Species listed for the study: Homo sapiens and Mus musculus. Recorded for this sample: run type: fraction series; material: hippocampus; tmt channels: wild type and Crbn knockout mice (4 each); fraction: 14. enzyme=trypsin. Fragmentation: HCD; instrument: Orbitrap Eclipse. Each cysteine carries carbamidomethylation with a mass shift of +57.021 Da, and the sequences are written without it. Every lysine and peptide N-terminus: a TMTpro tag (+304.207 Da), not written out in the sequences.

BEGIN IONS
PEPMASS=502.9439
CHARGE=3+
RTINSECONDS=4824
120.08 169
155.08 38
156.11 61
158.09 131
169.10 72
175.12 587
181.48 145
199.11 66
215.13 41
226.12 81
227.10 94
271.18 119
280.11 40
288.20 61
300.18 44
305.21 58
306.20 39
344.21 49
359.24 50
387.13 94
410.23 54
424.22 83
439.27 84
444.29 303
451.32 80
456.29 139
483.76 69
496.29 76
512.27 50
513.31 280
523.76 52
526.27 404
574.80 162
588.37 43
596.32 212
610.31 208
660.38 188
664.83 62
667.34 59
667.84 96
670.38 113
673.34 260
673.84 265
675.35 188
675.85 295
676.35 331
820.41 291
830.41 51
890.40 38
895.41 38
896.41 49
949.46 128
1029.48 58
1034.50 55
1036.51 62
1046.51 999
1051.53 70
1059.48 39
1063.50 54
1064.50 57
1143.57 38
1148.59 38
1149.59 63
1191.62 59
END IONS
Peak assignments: 120.08: immonium F, 155.08: GP internal, 158.09: y1-NH3, 169.10: PA internal, 175.12: y1, 199.11: PE-CO internal, 226.12: GPA internal, 227.10: PE internal, 271.18: y2-NH3, 288.20: y2, 305.21: cleaved tag, 344.21: b3(2+), 359.24: y3, 387.13: PEC internal, 424.22: b4(2+), 439.27: y4-NH3, 456.29: y4, 496.29: y5-NH3, 513.31: y5, 523.76: y9(2+), 526.27: b6(2+), 574.80: b7(2+), 610.31: b8(2+), 660.38: y6, 670.38: b3-NH3, 820.41: y7, 830.41: b4-NH3, 949.46: y8, 1029.48: y9-NH3, 1034.50: b6-NH3, 1046.51: y9, 1051.53: b6, 1148.59: b7
Candidate peptides: {"RPECFGPALR": 0.99}
Molecular formula: C60[13C]7H108N18[15N]2O17S
Calculated mass: 1505.8098 Da
Error: +0.1 ppm
Intensity explained: 61%
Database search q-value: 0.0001
Observed mass: 1505.810 Da